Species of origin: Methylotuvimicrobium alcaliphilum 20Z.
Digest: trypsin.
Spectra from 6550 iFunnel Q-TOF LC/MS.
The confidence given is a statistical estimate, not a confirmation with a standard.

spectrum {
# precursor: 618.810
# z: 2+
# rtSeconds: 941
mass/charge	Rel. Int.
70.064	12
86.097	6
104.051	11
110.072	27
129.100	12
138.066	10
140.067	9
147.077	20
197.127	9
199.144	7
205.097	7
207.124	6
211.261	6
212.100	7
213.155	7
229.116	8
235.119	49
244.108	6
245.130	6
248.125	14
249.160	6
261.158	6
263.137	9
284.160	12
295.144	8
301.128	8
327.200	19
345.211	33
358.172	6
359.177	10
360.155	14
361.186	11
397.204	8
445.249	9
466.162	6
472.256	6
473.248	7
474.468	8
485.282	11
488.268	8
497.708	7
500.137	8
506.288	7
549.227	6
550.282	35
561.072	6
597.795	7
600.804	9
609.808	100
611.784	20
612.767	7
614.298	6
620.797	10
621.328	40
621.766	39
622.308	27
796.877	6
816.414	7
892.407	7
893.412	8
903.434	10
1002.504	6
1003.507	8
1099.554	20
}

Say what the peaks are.
345.211: y3 | 816.414: y7 | 903.434: y8 | 1002.504: y9 | 1099.554: y10 | 550.282: y10++ | 235.119: b2 | 892.407: b8 | 129.100: y1-H2O | 327.200: y3-H2O | 207.124: a2 | 609.808: p-H2O++ | 197.127: internal PV | 244.108: internal WG | 284.160: internal PVS | 70.064: imm. P | 104.051: imm. M | 110.072: imm. H

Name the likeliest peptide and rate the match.
HPVSPWGMPTK - 99%